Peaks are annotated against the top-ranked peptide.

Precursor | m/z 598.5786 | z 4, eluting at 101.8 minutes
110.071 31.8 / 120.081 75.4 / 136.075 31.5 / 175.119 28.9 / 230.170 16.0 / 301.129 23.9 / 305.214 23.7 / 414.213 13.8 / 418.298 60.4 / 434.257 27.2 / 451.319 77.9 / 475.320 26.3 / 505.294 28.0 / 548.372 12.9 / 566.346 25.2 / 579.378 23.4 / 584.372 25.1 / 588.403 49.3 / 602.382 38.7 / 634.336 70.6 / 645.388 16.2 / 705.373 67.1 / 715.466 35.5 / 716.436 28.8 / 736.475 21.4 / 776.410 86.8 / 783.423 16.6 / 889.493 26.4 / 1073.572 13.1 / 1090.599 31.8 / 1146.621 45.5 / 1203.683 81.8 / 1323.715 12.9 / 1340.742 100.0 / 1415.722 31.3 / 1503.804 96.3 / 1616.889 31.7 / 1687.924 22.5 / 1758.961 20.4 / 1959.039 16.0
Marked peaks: {"451.32": "y1 +K[TMTpro]", "579.38": "y2 +Q", "716.44": "y3 +H", "1146.62": "y7", "1415.72": "y10 +PGD", "418.30": "b1 +[TMTpro]-L", "602.38": "b3 +PS", "715.47": "b4 +L", "584.37": "b3-H2O", "110.07": "imm. H", "120.08": "imm. F", "305.21": "tag ion"}
Hits:
- [TMTpro]-LPSLFNPGDPDAFHQK[TMTpro], confident, 99%
Mods: a TMTpro tag on the N-terminus and a TMTpro tag on K16
Elemental formula: C98[13C]14H169N23[15N]4O30
Theoretical neutral mass: 2390.2880 Da
Cleavages seen: 8 of 15
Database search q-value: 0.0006
Precursor neutral mass: 2390.285 Da
Order not shown by the fragments: P2-S3, F5-N6, P7-D9, P10-F13

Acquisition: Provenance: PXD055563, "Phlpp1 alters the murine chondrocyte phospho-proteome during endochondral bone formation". The sample was obtained from Mus musculus. Sample details: material: chondrocytes; extract: total protein (unenriched); fraction: 04. The digesting enzyme was trypsin. Acquisition instrument: Orbitrap Fusion Lumos.